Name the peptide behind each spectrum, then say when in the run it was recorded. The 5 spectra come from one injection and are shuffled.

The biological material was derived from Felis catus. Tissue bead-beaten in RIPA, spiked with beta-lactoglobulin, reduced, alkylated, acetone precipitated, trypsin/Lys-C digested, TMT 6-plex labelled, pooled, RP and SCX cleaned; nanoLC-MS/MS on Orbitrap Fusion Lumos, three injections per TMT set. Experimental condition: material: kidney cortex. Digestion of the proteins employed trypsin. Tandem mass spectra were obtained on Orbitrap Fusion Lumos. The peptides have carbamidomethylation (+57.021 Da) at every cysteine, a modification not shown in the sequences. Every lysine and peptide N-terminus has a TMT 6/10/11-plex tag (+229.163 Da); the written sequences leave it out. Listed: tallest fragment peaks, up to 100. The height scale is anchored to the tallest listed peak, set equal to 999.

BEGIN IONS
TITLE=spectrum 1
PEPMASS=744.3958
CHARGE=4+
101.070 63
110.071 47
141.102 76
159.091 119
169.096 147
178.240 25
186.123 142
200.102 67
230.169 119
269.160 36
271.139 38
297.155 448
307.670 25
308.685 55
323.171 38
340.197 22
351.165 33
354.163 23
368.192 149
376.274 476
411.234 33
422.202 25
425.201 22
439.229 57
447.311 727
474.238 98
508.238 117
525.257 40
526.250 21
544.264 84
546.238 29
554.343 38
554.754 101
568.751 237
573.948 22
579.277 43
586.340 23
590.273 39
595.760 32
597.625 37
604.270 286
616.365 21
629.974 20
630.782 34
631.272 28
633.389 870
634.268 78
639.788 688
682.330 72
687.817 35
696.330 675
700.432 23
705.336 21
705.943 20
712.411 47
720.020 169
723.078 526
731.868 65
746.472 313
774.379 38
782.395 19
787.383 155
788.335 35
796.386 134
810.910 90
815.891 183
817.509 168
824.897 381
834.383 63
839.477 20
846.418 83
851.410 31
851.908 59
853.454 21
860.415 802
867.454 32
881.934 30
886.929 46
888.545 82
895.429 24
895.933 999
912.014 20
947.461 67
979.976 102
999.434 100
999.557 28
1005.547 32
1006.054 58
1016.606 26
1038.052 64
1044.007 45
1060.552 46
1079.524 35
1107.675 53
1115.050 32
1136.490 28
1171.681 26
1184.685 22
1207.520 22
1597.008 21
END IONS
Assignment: EDCPGPNHAALVTGAAPAQAALWAK
Chance of being right: 0.99
Matched peaks: {"immonium Q": 101.070, "immonium H": 110.071, "internal AP-CO": 141.102, "immonium W": 159.091, "internal AP": 169.096, "internal AQ": 200.102, "tag ion": 230.169, "internal AQA": 271.139, "internal PAQ": 297.155, "y3-NH3++": 308.685, "internal APAQ": 368.192, "y1+": 376.274, "internal PAQAA": 439.229, "y2+": 447.311, "b2+": 474.238, "b8++": 568.751, "b9-NH3++": 595.760, "b9++": 604.270, "y3-NH3+": 616.365, "b10-H2O++": 630.782, "b10-NH3++": 631.272, "y3+": 633.389, "b3+": 634.268, "b10++": 639.788, "b11-NH3++": 687.817, "b11++": 696.330, "y4+": 746.472, "b13-H2O++": 787.383, "b5+": 788.335, "b13++": 796.386, "b14-H2O++": 815.891, "y5+": 817.509, "b14++": 824.897, "b15-H2O++": 851.410, "b15-NH3++": 851.908, "b15++": 860.415, "b16-H2O++": 886.929, "y6+": 888.545, "b16++": 895.933, "b18++": 979.976, "b7+": 999.434, "y7+": 1016.606, "b19++": 1044.007, "b20++": 1079.524, "b21++": 1115.050, "b8+": 1136.490, "y9+": 1184.685, "b9+": 1207.520}
RT (min): 112.2

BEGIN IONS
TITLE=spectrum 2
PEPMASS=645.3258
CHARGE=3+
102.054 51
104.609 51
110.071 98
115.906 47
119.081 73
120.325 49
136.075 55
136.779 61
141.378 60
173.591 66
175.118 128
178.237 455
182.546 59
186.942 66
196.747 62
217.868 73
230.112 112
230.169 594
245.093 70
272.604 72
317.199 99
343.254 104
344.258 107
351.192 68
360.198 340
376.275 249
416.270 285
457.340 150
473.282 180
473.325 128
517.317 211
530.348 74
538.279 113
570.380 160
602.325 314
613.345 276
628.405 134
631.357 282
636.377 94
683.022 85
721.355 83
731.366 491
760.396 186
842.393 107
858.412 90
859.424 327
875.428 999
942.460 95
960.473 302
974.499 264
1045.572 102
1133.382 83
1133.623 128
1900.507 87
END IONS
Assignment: SVTNEDVTQEELGGAR
Chance of being right: 0.99
Matched peaks: {"immonium E": 102.054, "y1+": 175.118, "internal TQ": 230.112, "tag ion": 230.169, "b1+": 317.199, "y4+": 360.198, "b2+": 416.270, "y5+": 473.282, "b3+": 517.317, "y6+": 602.325, "b4-H2O+": 613.345, "b4+": 631.357, "y7+": 731.366, "b5+": 760.396, "y8-NH3+": 842.393, "y8+": 859.424, "b6+": 875.428, "y9-H2O+": 942.460, "y9+": 960.473, "b7+": 974.499}
RT (min): 49.3

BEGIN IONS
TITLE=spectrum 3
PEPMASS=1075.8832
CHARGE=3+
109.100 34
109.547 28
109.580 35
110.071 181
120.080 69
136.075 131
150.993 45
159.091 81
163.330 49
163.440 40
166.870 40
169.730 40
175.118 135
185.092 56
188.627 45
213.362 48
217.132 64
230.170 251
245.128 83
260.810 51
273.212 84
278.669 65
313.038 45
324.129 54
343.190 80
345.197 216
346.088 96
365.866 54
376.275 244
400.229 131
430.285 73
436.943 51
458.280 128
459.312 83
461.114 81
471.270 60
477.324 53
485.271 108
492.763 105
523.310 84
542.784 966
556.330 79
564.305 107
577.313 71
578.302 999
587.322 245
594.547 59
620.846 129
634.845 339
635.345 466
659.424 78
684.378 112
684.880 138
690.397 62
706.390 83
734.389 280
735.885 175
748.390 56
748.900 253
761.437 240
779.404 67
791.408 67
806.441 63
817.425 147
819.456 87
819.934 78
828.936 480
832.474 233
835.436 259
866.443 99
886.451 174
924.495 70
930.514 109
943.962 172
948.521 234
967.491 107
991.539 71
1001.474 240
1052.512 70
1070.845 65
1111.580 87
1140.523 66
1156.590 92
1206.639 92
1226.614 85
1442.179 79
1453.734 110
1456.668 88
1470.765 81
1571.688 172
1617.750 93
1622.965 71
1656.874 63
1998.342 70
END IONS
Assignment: FEALAAHDALVELSGAMNTTACSLM[+15.9949]K
Chance of being right: 0.99
Matched peaks: {"immonium H": 110.071, "immonium F": 120.080, "tag ion": 230.170, "internal AHD": 324.129, "y1+": 376.275, "y2-CH4SO+": 459.312, "b7++": 485.271, "y2+": 523.310, "b8++": 542.784, "b3+": 577.313, "b9++": 578.302, "b10++": 634.845, "b10++ isotope": 635.345, "y4-CH4SO+": 659.424, "b11++": 684.378, "b11++ isotope": 684.880, "b4+": 690.397, "b12++": 748.900, "b5+": 761.437, "y5-CH4SO+": 819.456, "b6+": 832.474, "y7-CH4SO+": 991.539, "y8+": 1156.590, "y9-CH4SO+": 1206.639}
RT (min): 153.1

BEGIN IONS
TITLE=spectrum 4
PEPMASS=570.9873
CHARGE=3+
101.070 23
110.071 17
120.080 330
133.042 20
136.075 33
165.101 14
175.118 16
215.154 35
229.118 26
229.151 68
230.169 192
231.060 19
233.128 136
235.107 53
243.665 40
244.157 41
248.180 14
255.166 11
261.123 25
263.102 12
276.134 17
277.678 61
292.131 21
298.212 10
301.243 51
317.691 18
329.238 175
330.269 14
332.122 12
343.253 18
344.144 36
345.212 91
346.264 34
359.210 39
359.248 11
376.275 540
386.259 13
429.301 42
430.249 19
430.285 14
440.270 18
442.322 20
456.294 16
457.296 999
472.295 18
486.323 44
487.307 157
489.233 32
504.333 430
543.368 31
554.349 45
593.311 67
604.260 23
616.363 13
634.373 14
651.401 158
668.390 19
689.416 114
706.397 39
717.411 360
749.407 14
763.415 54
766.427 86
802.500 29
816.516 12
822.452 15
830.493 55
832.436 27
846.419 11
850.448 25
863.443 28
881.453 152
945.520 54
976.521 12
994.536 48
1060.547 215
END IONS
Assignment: VQPYLDDFQK
Chance of being right: 0.99
Matched peaks: {"immonium Q": 101.070, "immonium F": 120.080, "immonium Y": 136.075, "internal LD": 229.118, "tag ion": 230.169, "internal DD": 231.060, "internal PY-CO": 233.128, "internal DF-CO": 235.107, "y2-NH3++": 244.157, "internal PY": 261.123, "internal DF": 263.102, "internal FQ": 276.134, "a1+": 301.243, "y3-NH3++": 317.691, "b1+": 329.238, "internal LDD": 344.144, "y1-NH3+": 359.248, "y1+": 376.275, "a2+": 429.301, "b2-NH3+": 440.270, "b2+": 457.296, "y2-H2O+": 486.323, "y2-NH3+": 487.307, "internal PYLD": 489.233, "y2+": 504.333, "b3+": 554.349, "internal PYLDD": 604.260, "y3-NH3+": 634.373, "y3+": 651.401, "a4+": 689.416, "b4+": 717.411, "y4-NH3+": 749.407, "y4+": 766.427, "a5+": 802.500, "b5+": 830.493, "y5-H2O+": 863.443, "y5+": 881.453, "b6+": 945.520, "y6-H2O+": 976.521, "y6+": 994.536, "b7+": 1060.547}
RT (min): 115.0

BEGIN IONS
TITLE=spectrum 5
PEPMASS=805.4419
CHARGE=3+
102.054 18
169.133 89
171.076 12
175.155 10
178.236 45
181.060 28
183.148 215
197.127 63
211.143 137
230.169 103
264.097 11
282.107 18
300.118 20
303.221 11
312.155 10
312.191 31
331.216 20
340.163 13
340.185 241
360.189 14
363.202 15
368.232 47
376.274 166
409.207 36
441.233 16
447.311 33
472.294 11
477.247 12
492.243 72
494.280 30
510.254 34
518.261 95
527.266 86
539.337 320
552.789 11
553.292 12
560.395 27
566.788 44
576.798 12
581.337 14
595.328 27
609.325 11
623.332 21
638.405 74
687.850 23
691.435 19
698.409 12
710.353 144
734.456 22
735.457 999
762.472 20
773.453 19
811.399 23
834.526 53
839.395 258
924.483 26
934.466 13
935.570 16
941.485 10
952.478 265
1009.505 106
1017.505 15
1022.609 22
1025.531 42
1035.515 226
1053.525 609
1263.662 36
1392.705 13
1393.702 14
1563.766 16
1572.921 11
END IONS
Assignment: TYTDELTPIESTVPVYK
Chance of being right: 0.99
Matched peaks: {"immonium E": 102.054, "internal VP-CO": 169.133, "internal PI-CO": 183.148, "internal VP": 197.127, "internal PI": 211.143, "tag ion": 230.169, "a1+": 303.221, "internal LTP": 312.191, "b1+": 331.216, "internal PIE": 340.185, "internal PVY": 360.189, "y4++": 368.232, "y1+": 376.274, "internal ELTP": 441.233, "b2+": 494.280, "y2+": 539.337, "b3+": 595.328, "y3+": 638.405, "b4+": 710.353, "y4+": 735.457, "a5+": 811.399, "y5+": 834.526, "b5+": 839.395, "a6+": 924.483, "b6-H2O+": 934.466, "y6+": 935.570, "b6+": 952.478, "y7+": 1022.609, "a7+": 1025.531, "b7-H2O+": 1035.515, "b7+": 1053.525, "b9+": 1263.662, "b10+": 1392.705, "b10+ isotope": 1393.702}
RT (min): 137.0